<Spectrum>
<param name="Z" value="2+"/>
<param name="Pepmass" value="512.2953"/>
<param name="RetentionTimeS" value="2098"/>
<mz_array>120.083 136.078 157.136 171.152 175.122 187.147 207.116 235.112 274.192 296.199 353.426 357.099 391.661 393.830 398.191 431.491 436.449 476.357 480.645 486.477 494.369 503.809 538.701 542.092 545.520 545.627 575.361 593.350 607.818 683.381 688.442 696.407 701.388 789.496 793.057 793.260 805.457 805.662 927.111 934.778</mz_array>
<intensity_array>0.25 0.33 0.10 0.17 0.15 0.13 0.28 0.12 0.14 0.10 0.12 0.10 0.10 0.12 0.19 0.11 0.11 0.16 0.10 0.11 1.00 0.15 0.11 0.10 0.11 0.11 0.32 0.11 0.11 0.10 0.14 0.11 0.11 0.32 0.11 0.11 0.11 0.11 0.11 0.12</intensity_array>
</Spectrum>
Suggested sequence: AYTLSILSR
How sure: 99%
Backbone bonds with an ion: 4 of 8
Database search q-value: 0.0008
Measured neutral mass: 1022.576 Da
Interpreted peaks:
imm(Y): 136.078
y1+: 175.122
a2+: 207.116
b2+: 235.112
y5+: 575.361
y6+: 688.442
y7+: 789.496

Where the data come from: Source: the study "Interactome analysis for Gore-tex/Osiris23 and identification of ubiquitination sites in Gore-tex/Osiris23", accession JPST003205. Organism: Drosophila melanogaster. The study asks how the ER protein Gore-tex/Osiris23 (Gox) drives nanopore formation in Drosophila olfactory hair cuticle through ER-phagy and endocytosis. Affinity purification mass spectrometry of tagged Gox expressed in S2 cells was used to find interacting proteins, and a PTM analysis mapped Gox ubiquitination sites. Sample conditions: strain: Schneider 2 (S2) cells; material: cultured cells; medium: Sf-900II serum-free medium. Peptides were generated by digestion with trypsin.